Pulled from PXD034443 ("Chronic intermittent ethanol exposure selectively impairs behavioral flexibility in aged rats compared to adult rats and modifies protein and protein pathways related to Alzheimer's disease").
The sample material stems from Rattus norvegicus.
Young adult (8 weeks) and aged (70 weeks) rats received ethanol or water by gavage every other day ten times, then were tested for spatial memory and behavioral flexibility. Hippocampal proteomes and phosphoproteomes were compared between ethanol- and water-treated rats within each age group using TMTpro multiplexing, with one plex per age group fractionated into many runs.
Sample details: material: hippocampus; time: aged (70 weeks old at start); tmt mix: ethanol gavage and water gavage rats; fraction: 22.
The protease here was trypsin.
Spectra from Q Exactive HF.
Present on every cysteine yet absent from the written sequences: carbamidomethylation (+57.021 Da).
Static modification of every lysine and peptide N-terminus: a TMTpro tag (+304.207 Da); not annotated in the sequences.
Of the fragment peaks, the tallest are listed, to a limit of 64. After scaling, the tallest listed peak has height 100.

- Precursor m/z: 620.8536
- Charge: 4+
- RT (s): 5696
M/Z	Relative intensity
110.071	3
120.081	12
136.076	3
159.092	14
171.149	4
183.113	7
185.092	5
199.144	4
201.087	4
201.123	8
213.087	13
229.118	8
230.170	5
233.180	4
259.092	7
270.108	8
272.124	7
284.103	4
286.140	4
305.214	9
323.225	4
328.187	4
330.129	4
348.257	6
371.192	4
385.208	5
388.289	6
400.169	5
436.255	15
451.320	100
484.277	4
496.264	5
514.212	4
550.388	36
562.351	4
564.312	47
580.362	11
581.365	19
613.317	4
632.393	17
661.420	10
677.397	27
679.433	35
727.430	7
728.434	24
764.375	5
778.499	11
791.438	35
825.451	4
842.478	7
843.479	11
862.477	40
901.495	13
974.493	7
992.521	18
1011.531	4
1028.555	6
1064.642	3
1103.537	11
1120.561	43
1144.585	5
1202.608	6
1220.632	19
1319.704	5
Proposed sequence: MQINAEEVVVGDLVEVK
Estimated probability: 0.99
Also possible: none in contention
PTMs: only the fixed ones
Molecular formula: C97[13C]14H188N22[15N]4O34S
Theoretical neutral mass: 2479.3853 Da
Cleavages seen: 10 of 16
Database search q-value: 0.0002
Species: Rattus norvegicus
Neutral mass: 2479.385 Da
Order taken from the database: V8-L13
Interpreted peaks:
y1 451.320
b2 564.312
b7 1120.561
b5 862.477
y2 550.388
b4 791.438
y3 679.433
b3 677.397
b1 436.255
b7-NH3 1103.537
y4 778.499
y3-H2O 661.420
tag ion 305.214
int. EV 229.118
int. EV-CO 201.123
b6-NH3 974.493
int. VGD 272.124
int. EE 259.092
b8-NH3 1202.608
int. VGDL 385.208
int. VV 199.144
int. VV-CO 171.149
int. AEE 330.129
int. AE 201.087
int. VVGD 371.192
int. EVV 328.187
int. GDL 286.140